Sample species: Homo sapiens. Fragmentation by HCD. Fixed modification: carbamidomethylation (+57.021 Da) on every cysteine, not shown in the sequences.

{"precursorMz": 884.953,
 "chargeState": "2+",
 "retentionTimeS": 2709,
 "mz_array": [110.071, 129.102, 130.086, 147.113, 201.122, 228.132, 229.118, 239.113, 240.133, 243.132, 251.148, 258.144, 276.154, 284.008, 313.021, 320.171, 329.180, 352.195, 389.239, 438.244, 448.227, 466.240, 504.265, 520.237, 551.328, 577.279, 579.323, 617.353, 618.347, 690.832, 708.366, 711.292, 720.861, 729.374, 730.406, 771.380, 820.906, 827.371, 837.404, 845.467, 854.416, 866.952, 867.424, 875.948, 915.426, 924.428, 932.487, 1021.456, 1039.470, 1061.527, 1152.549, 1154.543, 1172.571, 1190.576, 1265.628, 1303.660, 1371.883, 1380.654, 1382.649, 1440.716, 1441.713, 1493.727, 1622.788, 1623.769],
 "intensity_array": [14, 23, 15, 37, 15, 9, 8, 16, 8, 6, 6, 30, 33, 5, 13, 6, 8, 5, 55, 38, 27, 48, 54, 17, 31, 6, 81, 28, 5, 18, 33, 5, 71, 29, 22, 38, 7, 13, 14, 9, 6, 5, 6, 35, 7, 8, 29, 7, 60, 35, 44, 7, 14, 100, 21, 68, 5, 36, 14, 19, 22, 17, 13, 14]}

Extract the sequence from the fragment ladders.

For precursor m/z 884.953 and charge 2+: neutral mass 1767.891 Da.

y ions in order from the C-terminus, measured from water plus a proton (19.018):
y1 147.113: +128.095 = K
y2 276.154: +129.041 = E
y3 389.239: +113.085 = L/I
y4 504.265: +115.026 = D
y5 617.353: +113.088 = L/I
y7 845.467: +228.114 = perhaps D + L/I, or E + V (order unknown)
y8 932.487: +87.020 = S
y9 1061.527: +129.040 = E
y10 1190.576: +129.049 = E
y11 1303.660: +113.084 = L/I
y12 1440.716: +137.056 = H
Step from the final y ion to the whole peptide (MH+): 328.18 = a gap, left open

With a proton (1.007) as the starting point, the b ladder from the N-terminus reads:
b? 228.132: +227.125 = perhaps A + R, or L/I + N, or Q + V (order unknown)
b? 329.180: +101.048 = T
b? 466.240: +137.060 = H
b? 579.323: +113.083 = L/I
b? 708.366: +129.043 = E
b? 837.404: +129.038 = E
b? 924.428: +87.024 = S
b? 1039.470: +115.042 = D
b? 1152.549: +113.079 = L/I
b? 1265.628: +113.079 = L/I
b? 1380.654: +115.026 = D
b? 1493.727: +113.073 = L/I
b? 1622.788: +129.061 = E
Interval from the last b ion to the full peptide (MH+ less H2O): 128.10 = K

The steps fix [gap 227.125]THLEESDLLDLEK, where a mass stands for residues that they leave open. I and L are not distinguished.

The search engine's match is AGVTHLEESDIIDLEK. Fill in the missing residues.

- AGV: calculated 227.127, observed 227.125
The whole peptide comes to 1767.889 Da, against 1767.891 measured.

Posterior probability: 99%
Assigned peaks: {"110.071": "immonium H", "129.102": "y1-H2O", "130.086": "y1-NH3", "147.113": "y1", "201.122": "int. VT", "228.132": "b3", "229.118": "int. DI", "239.113": "int. TH", "243.132": "int. LE", "251.148": "int. HL", "258.144": "y2-H2O", "276.154": "y2", "329.180": "b4", "352.195": "int. THL", "389.239": "y3", "438.244": "a5", "448.227": "b5-H2O", "466.240": "b5", "504.265": "y4", "520.237": "b10^2+", "551.328": "a6", "579.323": "b6", "617.353": "y5", "690.832": "b13^2+", "708.366": "b7", "720.861": "y12^2+", "771.380": "y13^2+", "820.906": "y14^2+", "837.404": "b8", "845.467": "y7", "875.948": "precursor-H2O^2+", "924.428": "b9", "932.487": "y8", "1021.456": "b10-H2O", "1039.470": "b10", "1061.527": "y9", "1152.549": "b11", "1172.571": "y10-H2O", "1190.576": "y10", "1265.628": "b12", "1303.660": "y11", "1380.654": "b13", "1440.716": "y12", "1441.713": "y12 M+1", "1493.727": "b14", "1622.788": "b15"}